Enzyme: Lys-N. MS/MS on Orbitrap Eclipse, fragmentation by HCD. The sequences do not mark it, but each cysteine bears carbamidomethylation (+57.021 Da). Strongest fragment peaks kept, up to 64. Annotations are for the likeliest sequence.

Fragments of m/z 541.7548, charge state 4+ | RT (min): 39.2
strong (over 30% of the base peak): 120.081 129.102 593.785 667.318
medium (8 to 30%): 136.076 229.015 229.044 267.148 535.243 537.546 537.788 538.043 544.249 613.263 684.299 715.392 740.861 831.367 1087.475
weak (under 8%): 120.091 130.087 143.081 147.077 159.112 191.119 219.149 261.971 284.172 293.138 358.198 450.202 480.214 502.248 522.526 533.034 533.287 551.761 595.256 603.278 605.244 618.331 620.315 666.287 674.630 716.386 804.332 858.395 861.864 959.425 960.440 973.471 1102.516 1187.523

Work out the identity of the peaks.
120.081: imm F; 129.102: y1-H2O; 130.087: y1-NH3; 136.076: imm Y; 267.148: y2-NH3; 284.172: y2; 450.202: b4; 480.214: y7^2; 535.243: y8-H2O^2; 544.249: y8^2; 593.785: y9^2; 595.256: b5-H2O; 603.278: b10^2; 613.263: b5; 666.287: b6-H2O; 667.318: y10^2; 684.299: b6; 740.861: y11^2; 831.367: b7; 858.395: y6; 959.425: y7; 960.440: b8-H2O; 1087.475: y8

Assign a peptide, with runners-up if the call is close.
KM[Oxidation]SSYAFFVQTCREEHK [99%]

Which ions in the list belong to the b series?
b4, b5, b6, b7 and b10.